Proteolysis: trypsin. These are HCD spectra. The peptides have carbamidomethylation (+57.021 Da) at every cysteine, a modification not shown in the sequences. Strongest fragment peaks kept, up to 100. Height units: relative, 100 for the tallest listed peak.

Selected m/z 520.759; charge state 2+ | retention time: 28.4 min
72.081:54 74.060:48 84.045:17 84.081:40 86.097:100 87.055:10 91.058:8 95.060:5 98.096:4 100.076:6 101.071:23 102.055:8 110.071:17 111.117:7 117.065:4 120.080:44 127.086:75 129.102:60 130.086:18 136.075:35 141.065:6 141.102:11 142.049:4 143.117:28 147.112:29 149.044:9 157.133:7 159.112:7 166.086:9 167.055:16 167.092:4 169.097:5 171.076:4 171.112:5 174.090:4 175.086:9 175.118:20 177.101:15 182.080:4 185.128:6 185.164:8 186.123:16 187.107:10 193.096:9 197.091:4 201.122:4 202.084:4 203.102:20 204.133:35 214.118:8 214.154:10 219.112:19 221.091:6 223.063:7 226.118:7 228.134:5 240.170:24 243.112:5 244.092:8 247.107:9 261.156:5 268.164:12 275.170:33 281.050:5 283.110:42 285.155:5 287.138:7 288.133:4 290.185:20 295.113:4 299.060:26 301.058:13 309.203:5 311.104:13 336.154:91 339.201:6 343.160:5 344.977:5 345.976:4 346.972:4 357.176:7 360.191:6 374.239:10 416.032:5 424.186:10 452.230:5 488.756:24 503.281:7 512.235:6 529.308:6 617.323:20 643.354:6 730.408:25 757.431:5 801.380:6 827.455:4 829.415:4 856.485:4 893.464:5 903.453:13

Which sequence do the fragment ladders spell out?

Precursor record: m/z 520.759 | charge 2+ | neutral mass 1039.503 Da.

With water plus a proton (19.018) as the starting point, the y ladder from the C-terminus reads:
y1 147.112: +128.094 = K
y2 204.133: +57.021 = G
y3 275.170: +71.037 = A
y4 374.239: +99.069 = V
y5 503.281: +129.042 = E
y6 617.323: +114.042 = N
y7 730.408: +113.085 = L/I
y8 893.464: +163.056 = Y
Whole peptide (MH+) minus the last y ion: 147.05 = M(+15.99)

Starting from a proton (1.007), the b series reads from the N-terminus:
b2 311.104: +310.097 = a gap, perhaps M(+15.99) + Y
b3 424.186: +113.082 = L/I

The spectrum is assigned to M[+15.9949]YLNEVAGK, calculated mass 1039.501 Da. The mass differences alone cannot distinguish L from I.

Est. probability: 0.99
Labelled peaks:
  86.097 immonium L/I
  129.102 y1-H2O
  72.081 immonium V
  283.110 a2
  84.081 immonium K-NH3
  204.133 y2
  136.075 immonium Y
  275.170 y3
  147.112 y1
  730.408 y7
  488.756 parent-CH4SO^2
  617.323 y6
  130.086 y1-NH3
  84.045 immonium E-H2O
  186.123 y2-H2O
  311.104 b2
  424.186 b3
  187.107 y2-NH3
  374.239 y4
  87.055 immonium N
  247.107 b2-CH4SO
  102.055 immonium E
  503.281 y5
  357.176 LNE internal
  360.191 b3-CH4SO
  893.464 y8
  343.160 NEV internal
  228.134 VAG internal